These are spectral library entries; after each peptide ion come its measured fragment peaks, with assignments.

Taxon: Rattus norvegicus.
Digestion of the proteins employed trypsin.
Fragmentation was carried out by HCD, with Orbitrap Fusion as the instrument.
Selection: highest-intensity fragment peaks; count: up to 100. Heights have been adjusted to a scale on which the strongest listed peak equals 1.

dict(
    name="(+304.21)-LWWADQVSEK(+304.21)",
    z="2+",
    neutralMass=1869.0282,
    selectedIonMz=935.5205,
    mzs=np.array([120.08, 136.08, 145.44, 148.63, 157.15, 159.09, 175.12, 175.16, 179.17, 183.78, 201.12, 201.35, 214.10, 222.16, 230.17, 231.20, 232.18, 233.18, 243.73, 248.19, 255.14, 277.01, 277.17, 283.14, 301.15, 304.23, 305.21, 323.22, 345.17, 348.26, 375.25, 376.25, 376.29, 387.68, 388.29, 390.30, 404.28, 413.51, 417.29, 418.30, 420.24, 438.23, 450.32, 451.32, 475.32, 491.28, 505.29, 559.23, 560.39, 562.35, 564.40, 567.29, 576.38, 579.38, 580.36, 590.35, 604.38, 617.41, 618.38, 619.34, 649.38, 661.40, 667.39, 721.37, 731.46, 762.46, 765.93, 766.46, 777.54, 790.46, 861.49, 866.57, 877.49, 894.52, 933.47, 976.52, 990.60, 993.55, 1009.55, 1071.97, 1076.59, 1080.53, 1080.59, 1104.58, 1193.62, 1203.64, 1266.66, 1431.41, 1452.74, 1520.93, 1711.90, 1713.90, 1759.09, 1829.67]),
    intensities=np.array([0.06, 0.03, 0.03, 0.02, 0.02, 0.09, 0.02, 0.08, 0.02, 0.02, 0.03, 0.02, 0.05, 0.04, 0.32, 0.02, 0.03, 0.04, 0.02, 0.04, 0.02, 0.02, 0.03, 0.03, 0.02, 0.06, 0.48, 0.02, 0.03, 0.04, 0.03, 0.08, 0.03, 0.02, 0.11, 0.48, 0.02, 0.02, 0.03, 1.00, 0.04, 0.03, 0.03, 0.56, 0.02, 0.10, 0.07, 0.03, 0.04, 0.06, 0.03, 0.02, 0.14, 0.04, 0.12, 0.03, 0.42, 0.05, 0.03, 0.07, 0.03, 0.04, 0.27, 0.06, 0.03, 0.10, 0.03, 0.09, 0.03, 0.17, 0.07, 0.02, 0.06, 0.10, 0.03, 0.18, 0.03, 0.06, 0.05, 0.02, 0.04, 0.04, 0.04, 0.12, 0.04, 0.05, 0.03, 0.03, 0.03, 0.03, 0.03, 0.03, 0.03, 0.03]),
    annotation=["", "", "", "", "", "imm(W)", "", "", "", "", "", "", "", "", "", "", "", "", "", "", "", "", "", "", "", "", "whole tag", "", "", "", "", "", "", "", "", "a1", "", "", "", "b1", "", "", "", "y1", "", "", "", "int(WWAD)", "", "y2-18", "", "", "a2", "", "y2", "", "b2", "", "", "", "y3-18", "", "y3", "", "", "a3", "", "y4", "", "b3", "b4", "", "y5-17", "y5", "", "b5", "", "", "y6", "", "a6", "", "y7", "b6", "", "b7", "y8", "", "y9", "", "", "", "", ""]
)
Posterior probability: 0.99

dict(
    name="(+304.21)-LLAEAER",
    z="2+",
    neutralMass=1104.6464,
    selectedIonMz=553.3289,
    mzs=np.array([120.08, 136.08, 143.12, 154.06, 155.08, 156.08, 157.11, 157.13, 158.09, 173.09, 175.12, 179.17, 183.08, 185.13, 201.09, 201.12, 224.10, 226.12, 227.10, 229.17, 230.17, 232.18, 233.18, 236.18, 248.19, 252.10, 255.14, 257.16, 258.16, 263.18, 264.18, 269.12, 272.12, 272.17, 287.13, 301.71, 304.16, 304.23, 305.21, 314.17, 323.22, 329.20, 330.13, 340.16, 342.25, 346.26, 348.27, 357.19, 358.17, 368.19, 375.20, 376.25, 385.21, 390.30, 401.17, 404.28, 413.29, 413.85, 416.86, 418.30, 448.30, 451.32, 472.29, 486.23, 493.83, 503.39, 504.24, 514.25, 531.38, 558.25, 574.42, 575.28, 602.42, 671.33, 688.36, 703.47, 721.97, 731.46, 801.45, 802.50, 855.46, 856.46, 858.47, 873.48, 876.49, 927.49, 928.49, 931.54, 932.51, 933.51, 944.46, 944.52, 945.52, 948.52, 950.53, 951.54, 972.51, 973.51, 975.52, 979.53]),
    intensities=np.array([0.02, 0.02, 0.02, 0.03, 0.03, 0.02, 0.04, 0.02, 0.24, 0.04, 1.00, 0.02, 0.03, 0.04, 0.14, 0.02, 0.02, 0.05, 0.02, 0.02, 0.11, 0.02, 0.04, 0.02, 0.02, 0.04, 0.03, 0.02, 0.02, 0.02, 0.02, 0.11, 0.04, 0.02, 0.06, 0.02, 0.05, 0.02, 0.16, 0.06, 0.06, 0.02, 0.03, 0.11, 0.04, 0.02, 0.02, 0.02, 0.10, 0.02, 0.53, 0.02, 0.03, 0.18, 0.03, 0.02, 0.02, 0.02, 0.02, 0.39, 0.02, 0.03, 0.03, 0.02, 0.04, 0.03, 0.04, 0.02, 0.28, 0.02, 0.02, 0.09, 0.24, 0.04, 0.12, 0.03, 0.02, 0.29, 0.02, 0.09, 0.02, 0.02, 0.02, 0.04, 0.05, 0.11, 0.12, 0.02, 0.05, 0.15, 0.02, 0.32, 0.67, 0.21, 0.49, 0.54, 0.02, 0.03, 0.02, 0.04]),
    annotation=["", "", "", "", "", "", "y1-18", "int(LA-28)", "y1-17", "int(AE-28)", "y1", "", "int(AE-18)", "int(LA)", "int(AE)", "", "", "", "", "", "", "", "", "", "", "", "", "", "", "", "", "", "int(AEA)", "", "y2-17", "", "y2", "", "whole tag", "int(LAE)", "", "", "int(EAE)", "", "", "", "", "y3-18", "y3-17", "", "y3", "", "int(LAEA)", "a1", "int(AEAE)", "", "", "", "", "b1", "", "", "", "y4-18", "", "a2", "y4", "", "b2", "y5-17", "a3", "y5", "b3", "y6-17", "y6", "a4", "", "b4", "", "b5", "", "", "", "", "", "", "", "b6", "", "", "", "", "", "", "", "", "", "", "", ""]
)
Posterior probability: 0.85
Next best: (+304.21)-ILAEAER: 0.10

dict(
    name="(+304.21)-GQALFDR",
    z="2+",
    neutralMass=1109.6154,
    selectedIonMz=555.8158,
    mzs=np.array([120.08, 157.11, 158.06, 158.09, 161.30, 167.56, 175.12, 181.78, 212.10, 228.93, 230.11, 230.17, 233.18, 240.10, 240.55, 246.94, 248.19, 255.11, 272.17, 273.12, 277.15, 304.21, 305.21, 316.15, 322.24, 323.22, 338.89, 356.85, 362.23, 368.17, 376.25, 387.18, 388.18, 388.29, 391.89, 397.11, 397.84, 398.85, 399.84, 400.89, 403.21, 409.91, 415.82, 415.85, 417.84, 417.87, 418.30, 418.91, 419.26, 420.19, 432.20, 433.20, 437.21, 442.27, 446.24, 451.32, 476.83, 477.82, 482.31, 489.54, 490.29, 495.82, 513.84, 514.15, 516.29, 533.34, 561.33, 593.33, 602.38, 621.34, 646.42, 665.36, 674.42, 721.99, 732.37, 749.39, 760.82, 775.46, 778.38, 779.39, 780.38, 813.17, 821.48, 846.39, 863.43, 864.31, 881.46, 887.66, 901.32, 920.44, 935.47, 936.47, 949.48, 950.49, 952.50, 953.45, 953.50, 954.50, 1099.39, 1107.79]),
    intensities=np.array([0.20, 0.06, 0.05, 0.14, 0.03, 0.03, 1.00, 0.02, 0.04, 0.14, 0.03, 0.12, 0.04, 0.03, 0.02, 0.11, 0.03, 0.04, 0.03, 0.08, 0.02, 0.03, 0.15, 0.03, 0.03, 0.07, 0.03, 0.04, 0.04, 0.03, 0.04, 0.04, 0.04, 0.04, 0.03, 0.02, 0.03, 0.03, 0.03, 0.08, 0.03, 0.03, 0.03, 0.11, 0.05, 0.03, 0.09, 0.09, 0.05, 0.10, 0.03, 0.03, 0.05, 0.04, 0.03, 0.12, 0.04, 0.02, 0.06, 0.02, 0.23, 0.08, 0.03, 0.02, 0.03, 0.03, 0.27, 0.03, 0.03, 0.06, 0.05, 0.03, 0.15, 0.04, 0.03, 0.03, 0.02, 0.03, 0.05, 0.05, 0.08, 0.03, 0.03, 0.03, 0.04, 0.02, 0.06, 0.03, 0.02, 0.03, 0.08, 0.15, 0.03, 0.04, 0.40, 0.04, 0.45, 0.63, 0.03, 0.03]),
    annotation=["imm(F)", "y1-18", "", "y1-17", "", "", "y1", "", "", "", "", "", "", "", "", "", "", "", "", "y2-17", "", "", "whole tag", "", "", "", "", "", "b1", "", "", "", "", "", "", "", "", "", "", "", "", "", "", "", "", "", "", "", "", "y3-17", "", "", "y3", "", "", "", "", "", "", "", "b2", "", "", "", "", "a3", "b3", "", "", "y5", "a4", "", "b4", "", "y6-17", "y6", "", "", "", "", "", "", "b5", "", "", "", "", "", "", "", "", "", "", "", "", "", "", "", "", ""]
)
Posterior probability: 0.95